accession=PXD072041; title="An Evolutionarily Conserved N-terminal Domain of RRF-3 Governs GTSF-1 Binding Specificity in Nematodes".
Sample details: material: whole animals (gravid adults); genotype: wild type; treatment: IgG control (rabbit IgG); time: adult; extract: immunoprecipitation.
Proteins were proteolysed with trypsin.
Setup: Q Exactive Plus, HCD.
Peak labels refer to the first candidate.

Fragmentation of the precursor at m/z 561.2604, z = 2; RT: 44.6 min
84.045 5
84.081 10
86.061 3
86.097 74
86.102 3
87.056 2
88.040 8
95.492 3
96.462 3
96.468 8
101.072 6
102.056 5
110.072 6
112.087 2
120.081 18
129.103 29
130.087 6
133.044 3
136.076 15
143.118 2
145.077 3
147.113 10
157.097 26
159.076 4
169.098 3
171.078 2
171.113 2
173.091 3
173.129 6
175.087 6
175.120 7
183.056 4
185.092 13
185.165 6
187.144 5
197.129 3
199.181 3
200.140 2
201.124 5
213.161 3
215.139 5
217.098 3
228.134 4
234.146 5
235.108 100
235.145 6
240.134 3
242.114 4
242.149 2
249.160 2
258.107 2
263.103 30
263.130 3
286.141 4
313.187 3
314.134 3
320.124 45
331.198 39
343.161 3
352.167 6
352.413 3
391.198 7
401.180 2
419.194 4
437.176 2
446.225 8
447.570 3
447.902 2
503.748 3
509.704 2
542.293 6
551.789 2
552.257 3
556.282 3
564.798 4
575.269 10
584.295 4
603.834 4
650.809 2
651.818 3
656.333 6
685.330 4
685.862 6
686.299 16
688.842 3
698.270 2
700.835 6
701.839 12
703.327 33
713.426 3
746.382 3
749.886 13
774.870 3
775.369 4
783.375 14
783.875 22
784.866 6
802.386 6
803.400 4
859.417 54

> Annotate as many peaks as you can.
147.11 = y1, 234.15 = y2, 331.20 = y3, 446.23 = y4, 575.27 = y5, 703.33 = y6, 352.17 = y6^2+, 859.42 = y8, 503.75 = y9^2+, 263.10 = b2, 320.12 = b3, 419.19 = b4, 129.10 = y1-H2O, 130.09 = y1-NH3, 313.19 = y3-H2O, 686.30 = y6-NH3, 343.16 = y6-H2O^2+, 401.18 = b4-H2O, 88.04 = a1, 235.11 = a2, 391.20 = a4, 552.26 = precursor-H2O^2+, 157.10 = internal GV, 185.09 = internal PS, 200.14 = internal VQ-CO, 228.13 = internal VQ, 258.11 = internal QE, 84.05 = imm(E-H2O), 84.08 = imm(K-NH3), 101.07 = imm(Q), 102.06 = imm(E), 120.08 = imm(F)

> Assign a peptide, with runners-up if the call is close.
- DFGVQEDPSK | 0.99

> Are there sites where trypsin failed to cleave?
No missed cleavages.

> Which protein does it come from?
N-alpha-acetyltransferase 20 (WBGene00099914, A0A2A6CR50, Pristionchus pacificus), residues 57 to 66.

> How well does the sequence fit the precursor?
The calculated value is m/z 561.2591, and the resulting error is +2.3 ppm.